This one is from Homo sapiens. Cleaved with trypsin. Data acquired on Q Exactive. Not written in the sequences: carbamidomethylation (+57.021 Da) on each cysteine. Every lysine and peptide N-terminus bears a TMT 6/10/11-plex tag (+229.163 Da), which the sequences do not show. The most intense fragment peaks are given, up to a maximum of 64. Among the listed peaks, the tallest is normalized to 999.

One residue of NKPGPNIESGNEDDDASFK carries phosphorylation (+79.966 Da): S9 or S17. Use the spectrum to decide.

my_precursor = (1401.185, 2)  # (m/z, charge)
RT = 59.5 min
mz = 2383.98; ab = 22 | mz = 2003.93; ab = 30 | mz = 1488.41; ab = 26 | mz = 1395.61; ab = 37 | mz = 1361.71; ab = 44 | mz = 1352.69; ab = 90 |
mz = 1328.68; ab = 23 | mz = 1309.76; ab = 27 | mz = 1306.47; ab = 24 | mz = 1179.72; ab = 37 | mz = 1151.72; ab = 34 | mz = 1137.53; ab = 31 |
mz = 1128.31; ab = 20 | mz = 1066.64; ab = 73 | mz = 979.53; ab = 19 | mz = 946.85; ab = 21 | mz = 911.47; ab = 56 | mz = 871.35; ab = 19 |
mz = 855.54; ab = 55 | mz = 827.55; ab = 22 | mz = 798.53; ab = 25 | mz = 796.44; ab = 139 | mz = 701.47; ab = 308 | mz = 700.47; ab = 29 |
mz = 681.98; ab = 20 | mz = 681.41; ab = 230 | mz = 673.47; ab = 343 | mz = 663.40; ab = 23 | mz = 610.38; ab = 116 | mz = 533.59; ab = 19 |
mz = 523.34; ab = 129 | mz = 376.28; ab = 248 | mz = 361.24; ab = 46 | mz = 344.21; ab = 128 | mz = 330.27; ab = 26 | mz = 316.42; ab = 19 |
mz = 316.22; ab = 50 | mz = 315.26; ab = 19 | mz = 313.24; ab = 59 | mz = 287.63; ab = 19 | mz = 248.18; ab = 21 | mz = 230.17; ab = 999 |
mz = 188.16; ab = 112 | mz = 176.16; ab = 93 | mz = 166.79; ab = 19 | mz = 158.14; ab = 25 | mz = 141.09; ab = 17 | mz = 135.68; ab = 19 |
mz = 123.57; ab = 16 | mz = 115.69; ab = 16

Supporting ion data: y3 at 610.38, y4 at 681.41 and y5 at 796.44. Fit: S9, not S17. The modification is located at S9, i.e. NKPGPNIES[Phospho]GNEDDDASFK.

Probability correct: 99%
Fragment ions:
y1 376.28
y2 523.34
y3 610.38
y4 681.41
y5 796.44
y6 911.47
b1 344.21
b2 701.47
b3 798.53
b4 855.54
b6 1066.64
b7 1179.72
y4-18 663.40
y8-18 1137.53
y11-98 1395.61
a1 316.22
a2 673.47
a4 827.55
a7 1151.72
cleaved tag 230.17